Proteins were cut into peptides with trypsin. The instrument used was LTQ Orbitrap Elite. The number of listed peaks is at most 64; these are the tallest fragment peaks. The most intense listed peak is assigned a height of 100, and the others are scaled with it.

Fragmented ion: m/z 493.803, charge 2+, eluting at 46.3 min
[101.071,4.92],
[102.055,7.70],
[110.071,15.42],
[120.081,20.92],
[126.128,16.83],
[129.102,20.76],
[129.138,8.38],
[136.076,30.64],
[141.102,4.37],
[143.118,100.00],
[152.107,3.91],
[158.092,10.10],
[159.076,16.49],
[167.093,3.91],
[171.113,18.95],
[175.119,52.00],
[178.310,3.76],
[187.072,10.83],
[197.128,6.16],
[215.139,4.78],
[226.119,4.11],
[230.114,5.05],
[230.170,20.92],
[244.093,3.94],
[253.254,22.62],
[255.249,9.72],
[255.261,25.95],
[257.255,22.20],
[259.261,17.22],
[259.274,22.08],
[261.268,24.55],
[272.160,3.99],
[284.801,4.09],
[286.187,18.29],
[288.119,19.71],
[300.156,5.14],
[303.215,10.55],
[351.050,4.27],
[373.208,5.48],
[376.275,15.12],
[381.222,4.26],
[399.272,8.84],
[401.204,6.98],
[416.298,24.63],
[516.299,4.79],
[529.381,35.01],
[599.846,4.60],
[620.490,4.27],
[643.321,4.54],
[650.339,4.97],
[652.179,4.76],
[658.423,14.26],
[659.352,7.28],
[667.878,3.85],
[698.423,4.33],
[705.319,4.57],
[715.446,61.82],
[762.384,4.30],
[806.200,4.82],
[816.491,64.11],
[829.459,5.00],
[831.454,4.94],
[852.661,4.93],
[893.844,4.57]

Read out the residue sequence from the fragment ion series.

The precursor sits at m/z 493.803 with charge 2+, so the neutral mass is 985.591 Da.

y series, C-terminal residue first, counted from water plus a proton (19.018):
y1 175.119: +156.101 = R
y2 303.215: +128.096 = K
y3 416.298: +113.083 = L/I
y4 529.381: +113.083 = L/I
y5 658.423: +129.042 = E
y6 715.446: +57.023 = G
y7 816.491: +101.045 = T
Interval from the last y ion to the full peptide (MH+): 170.11 = a gap consistent with A + V, or G + L/I

Starting from a proton (1.007), the b series reads from the N-terminus:
b2 171.113: +170.106 = a gap consistent with A + V, or G + L/I
b3 272.160: +101.047 = T

From these steps alone: <170.106>TGELLKR. L = Leu or Ile.

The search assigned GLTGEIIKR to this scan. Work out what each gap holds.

- GL: calculated 170.106, observed 170.106
Whole peptide: calculated 985.592 Da, measured 985.591.

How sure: 99%
Ions assigned: 102.055: E immonium, 143.118: a2, 158.092: y1-NH3, 159.076: int TG, 171.113: b2, 175.119: y1, 187.072: int GE, 197.128: int LT-H2O, 215.139: int LT, 272.160: b3, 286.187: y2-NH3, 288.119: int TGE, 300.156: int GEI, 303.215: y2, 399.272: y3-NH3, 401.204: int LTGE, 416.298: y3, 529.381: y4, 658.423: y5, 698.423: y6-NH3, 715.446: y6, 816.491: y7